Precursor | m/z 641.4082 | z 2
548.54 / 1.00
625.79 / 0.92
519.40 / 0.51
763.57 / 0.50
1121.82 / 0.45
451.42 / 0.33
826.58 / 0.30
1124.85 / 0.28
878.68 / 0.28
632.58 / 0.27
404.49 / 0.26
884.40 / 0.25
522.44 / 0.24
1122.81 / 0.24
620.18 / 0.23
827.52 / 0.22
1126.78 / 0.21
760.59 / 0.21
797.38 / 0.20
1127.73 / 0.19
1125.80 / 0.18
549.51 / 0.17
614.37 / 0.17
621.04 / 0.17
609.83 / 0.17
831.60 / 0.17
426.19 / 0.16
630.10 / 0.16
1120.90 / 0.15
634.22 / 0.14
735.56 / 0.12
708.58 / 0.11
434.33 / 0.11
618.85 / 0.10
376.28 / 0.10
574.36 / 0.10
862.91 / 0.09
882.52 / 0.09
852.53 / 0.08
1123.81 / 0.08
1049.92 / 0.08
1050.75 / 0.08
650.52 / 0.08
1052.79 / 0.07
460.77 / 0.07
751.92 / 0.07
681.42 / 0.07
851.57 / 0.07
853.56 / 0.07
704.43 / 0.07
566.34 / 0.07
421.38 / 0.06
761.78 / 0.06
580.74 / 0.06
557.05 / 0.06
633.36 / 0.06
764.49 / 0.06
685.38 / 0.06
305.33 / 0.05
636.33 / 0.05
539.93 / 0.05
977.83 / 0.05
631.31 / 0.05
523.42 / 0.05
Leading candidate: [TMTpro]-DVLGAAK[TMTpro] [probable, 90%]
Mods: a TMTpro tag on the N-terminus and a TMTpro tag on K7; Matched intensity: 22%; Bond coverage: 4 of 6; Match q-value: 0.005; From protein: Probable ATP-dependent RNA helicase DDX10 (DDX10, Q13206); Precursor neutral mass: 1280.802 Da
Assignments: y1-NH3 434.33 | y1 451.42 | b2 519.40 | y2 522.44 | y2 isotope 523.42 | b3-H2O 614.37 | y4 650.52 | b5 760.59 | b5 isotope 761.78 | y5 763.57 | y5 isotope 764.49 | b6 831.60

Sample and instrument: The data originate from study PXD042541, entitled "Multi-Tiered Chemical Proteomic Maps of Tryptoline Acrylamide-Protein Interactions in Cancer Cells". The biological source of the sample is Homo sapiens. Sample details: strain: Ramos; material: cells. Peptides were generated by digestion with trypsin. Peptides were fragmented with CID. The fragment scans are low resolution (about ±0.5 m/z).